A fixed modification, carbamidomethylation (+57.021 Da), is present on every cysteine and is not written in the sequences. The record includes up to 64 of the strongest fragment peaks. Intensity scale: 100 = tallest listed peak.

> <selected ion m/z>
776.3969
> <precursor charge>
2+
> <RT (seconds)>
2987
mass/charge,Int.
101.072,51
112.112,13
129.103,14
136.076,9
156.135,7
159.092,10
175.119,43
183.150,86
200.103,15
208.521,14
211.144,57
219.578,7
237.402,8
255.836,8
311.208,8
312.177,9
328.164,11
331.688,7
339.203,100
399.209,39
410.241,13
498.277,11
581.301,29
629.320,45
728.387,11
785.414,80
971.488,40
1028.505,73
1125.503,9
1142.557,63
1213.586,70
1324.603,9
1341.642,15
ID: (+26)-LAQANGWGVMVSHR 90%
Monoisotopic mass: 1550.7776 Da
Share of listed intensity explained: 89%
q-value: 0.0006
Species: Homo sapiens
Measured neutral mass: 1550.779 Da
Stretches of unproven order: L1-A2
Peak annotations: b3 339.203; a2 183.150; y7 785.414; y9 1028.505; y11 1213.586; y10 1142.557; b2 211.144; immonium Q 101.072; y5 629.320; y1 175.119; y8 971.488; y3 399.209; b6 581.301; internal AQ 200.103; y12 1341.642; b4 410.241; a1 112.112; y6 728.387; y4 498.277; immonium W 159.092; y2 312.177; a3 311.208

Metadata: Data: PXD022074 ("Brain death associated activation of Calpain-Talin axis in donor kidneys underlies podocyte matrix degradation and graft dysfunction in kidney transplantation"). The sample was prepared from Homo sapiens. Experimental condition: run type: fraction series; material: kidney cortex biopsy, pooled; fraction: gel slice 14. Peptides were generated by digestion with trypsin. The data come from Q Exactive HF.